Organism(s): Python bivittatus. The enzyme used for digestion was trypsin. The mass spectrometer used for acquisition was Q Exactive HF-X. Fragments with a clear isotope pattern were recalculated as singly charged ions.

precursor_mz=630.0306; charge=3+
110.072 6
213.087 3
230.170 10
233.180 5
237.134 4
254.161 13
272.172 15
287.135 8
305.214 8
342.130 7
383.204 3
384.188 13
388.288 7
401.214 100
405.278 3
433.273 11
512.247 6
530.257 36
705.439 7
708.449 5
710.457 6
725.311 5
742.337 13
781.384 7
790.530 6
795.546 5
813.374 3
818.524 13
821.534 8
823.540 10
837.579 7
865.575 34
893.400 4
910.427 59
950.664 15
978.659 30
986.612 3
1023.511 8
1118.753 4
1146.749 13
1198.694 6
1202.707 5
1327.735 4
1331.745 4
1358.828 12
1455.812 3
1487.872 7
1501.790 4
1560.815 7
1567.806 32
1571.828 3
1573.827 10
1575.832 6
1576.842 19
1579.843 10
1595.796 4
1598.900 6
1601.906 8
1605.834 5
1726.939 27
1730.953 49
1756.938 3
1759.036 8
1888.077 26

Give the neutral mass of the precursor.
(m/z − 1.00728) × 3 = 1887.070 Da.

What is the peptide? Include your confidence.
- (+304.21)-QK(+304.21)IPAPDEPRE | 0.99

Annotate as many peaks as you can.
213.087 [internal PD]; 254.161 [internal PR]; 287.135 [y2-NH3]; 305.214 [cleaved tag]; 342.130 [internal PDE]; 383.204 [y3-H2O]; 384.188 [y3-NH3]; 401.214 [y3]; 405.278 [a1]; 433.273 [b1]; 512.247 [y4-H2O]; 530.257 [y4]; 725.311 [y6-NH3]; 742.337 [y6]; 813.374 [y7]; 837.579 [a2]; 865.575 [b2]; 893.400 [y8-NH3]; 910.427 [y8]; 950.664 [a3]; 978.659 [b3]; 1023.511 [y9]; 1118.753 [a5]; 1146.749 [b5]; 1358.828 [b7]; 1455.812 [y10]; 1487.872 [b8]; 1888.077 [precursor]

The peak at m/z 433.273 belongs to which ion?
m/z 433.273 is b1: the first residue (Q), charge 1+.

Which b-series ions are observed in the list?
b1, b2, b3, b5, b7 and b8.